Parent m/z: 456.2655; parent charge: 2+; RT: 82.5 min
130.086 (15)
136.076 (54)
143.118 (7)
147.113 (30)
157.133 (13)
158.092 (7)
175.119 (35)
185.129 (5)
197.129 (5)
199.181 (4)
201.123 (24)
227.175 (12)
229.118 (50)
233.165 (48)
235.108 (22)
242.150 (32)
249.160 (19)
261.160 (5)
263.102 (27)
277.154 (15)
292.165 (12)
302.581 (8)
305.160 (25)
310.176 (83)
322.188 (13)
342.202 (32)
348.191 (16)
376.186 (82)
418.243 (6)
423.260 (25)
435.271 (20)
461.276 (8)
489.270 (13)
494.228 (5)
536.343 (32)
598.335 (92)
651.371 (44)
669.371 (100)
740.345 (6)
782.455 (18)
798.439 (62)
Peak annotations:
| m/z | ion |
|---|---|
| 147.113 | y1 +K |
| 310.176 | y2 +Y |
| 423.260 | y3 +L |
| 536.343 | y4 +L |
| 651.371 | y5 +D |
| 798.439 | y6 +F |
| 261.160 | b2 +IF |
| 376.186 | b3 +D |
| 489.270 | b4 +L |
| 130.086 | y1-NH3 |
| 292.165 | y2-H2O |
| 233.165 | a2 |
| 348.191 | a3 |
| 461.276 | a4 |
| 199.181 | LL-CO internal |
| 201.123 | DL-CO internal |
| 227.175 | LL internal |
| 229.118 | DL internal |
| 235.108 | FD-CO internal |
| 249.160 | LY-CO internal |
| 263.102 | FD internal |
| 277.154 | LY internal |
| 342.202 | DLL internal |
| 136.076 | immonium Y |
Proposed sequence: IFDLLYK - 0.99
Mods: none
Mass error: +0.0 ppm
Share of listed intensity explained: 65%
Source protein: Calnexin homolog (KK1_029285, A0A151S2C8)
Position in protein: 437-443
Taxon: Cajanus cajan
Observed mass: 910.516 Da
Stretches of unproven order: none

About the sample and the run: The sample material stems from Cajanus cajan. Recorded for this sample: material: leaf. Peptides were generated by digestion with trypsin. Tandem mass spectra were obtained on Q Exactive HF.